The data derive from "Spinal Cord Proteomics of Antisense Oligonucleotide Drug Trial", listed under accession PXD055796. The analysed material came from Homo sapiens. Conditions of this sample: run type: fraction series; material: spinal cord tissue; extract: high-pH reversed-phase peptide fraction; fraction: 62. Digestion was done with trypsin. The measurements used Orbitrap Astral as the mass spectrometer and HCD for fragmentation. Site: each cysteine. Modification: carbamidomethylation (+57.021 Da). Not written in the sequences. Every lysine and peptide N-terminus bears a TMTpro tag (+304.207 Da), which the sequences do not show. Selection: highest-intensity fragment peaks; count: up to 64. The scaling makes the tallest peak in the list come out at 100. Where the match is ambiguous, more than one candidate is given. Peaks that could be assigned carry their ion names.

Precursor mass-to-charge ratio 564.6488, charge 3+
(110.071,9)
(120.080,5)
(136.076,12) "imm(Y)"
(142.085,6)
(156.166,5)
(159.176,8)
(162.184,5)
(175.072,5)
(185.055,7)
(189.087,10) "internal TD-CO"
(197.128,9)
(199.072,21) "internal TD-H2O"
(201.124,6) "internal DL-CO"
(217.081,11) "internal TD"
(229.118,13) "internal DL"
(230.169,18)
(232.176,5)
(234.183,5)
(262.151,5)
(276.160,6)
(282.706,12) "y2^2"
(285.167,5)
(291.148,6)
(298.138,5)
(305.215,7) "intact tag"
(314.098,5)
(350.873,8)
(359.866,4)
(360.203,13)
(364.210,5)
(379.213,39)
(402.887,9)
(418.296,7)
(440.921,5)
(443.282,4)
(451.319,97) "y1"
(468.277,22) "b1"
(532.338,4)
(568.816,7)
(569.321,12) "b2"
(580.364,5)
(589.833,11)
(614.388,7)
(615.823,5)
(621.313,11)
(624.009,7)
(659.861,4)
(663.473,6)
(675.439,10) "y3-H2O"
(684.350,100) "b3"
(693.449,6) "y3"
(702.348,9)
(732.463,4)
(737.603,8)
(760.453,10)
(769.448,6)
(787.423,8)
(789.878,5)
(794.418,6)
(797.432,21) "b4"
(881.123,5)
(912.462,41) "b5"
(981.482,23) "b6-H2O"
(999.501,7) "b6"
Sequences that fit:
* YTDLDSELK	near certain
Chemical formula: C63[13C]14H124N12[15N]4O25
Monoisotopic mass: 1690.9275 Da
Error: -1.7 ppm
Share of listed intensity explained: 56%
Protein: E3 ubiquitin-protein ligase RNF213 (RNF213, Q63HN8)
Protein positions: 1314-1322
Precursor neutral mass: 1690.925 Da
Order taken from the database: none